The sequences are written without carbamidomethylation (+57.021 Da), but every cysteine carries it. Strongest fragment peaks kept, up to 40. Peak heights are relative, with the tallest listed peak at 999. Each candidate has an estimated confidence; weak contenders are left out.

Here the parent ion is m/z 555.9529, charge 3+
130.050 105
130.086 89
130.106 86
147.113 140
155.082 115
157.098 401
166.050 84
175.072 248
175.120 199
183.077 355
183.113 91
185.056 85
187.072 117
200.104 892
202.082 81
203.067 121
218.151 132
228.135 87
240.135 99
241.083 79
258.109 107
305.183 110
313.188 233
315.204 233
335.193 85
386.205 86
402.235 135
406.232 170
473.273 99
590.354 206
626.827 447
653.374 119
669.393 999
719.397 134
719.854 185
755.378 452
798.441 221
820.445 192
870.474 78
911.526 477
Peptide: GVAGEP[Oxidation]GRDGTPGGPGIR
How sure: very weak
Neutral mass: 1664.837 Da
Labelled peaks: y1 175.120, y7 653.374, y9++ 406.232, y13++ 626.827, y15++ 719.854, y16++ 755.378, b2 157.098, b3 228.135, internal-AGE 258.109

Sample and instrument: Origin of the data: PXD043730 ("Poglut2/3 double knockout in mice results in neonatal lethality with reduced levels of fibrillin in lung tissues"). This sample is of Mus musculus origin. Digestion enzyme: trypsin. The peptide ions were fragmented by HCD; the mass spectrometer was Q Exactive.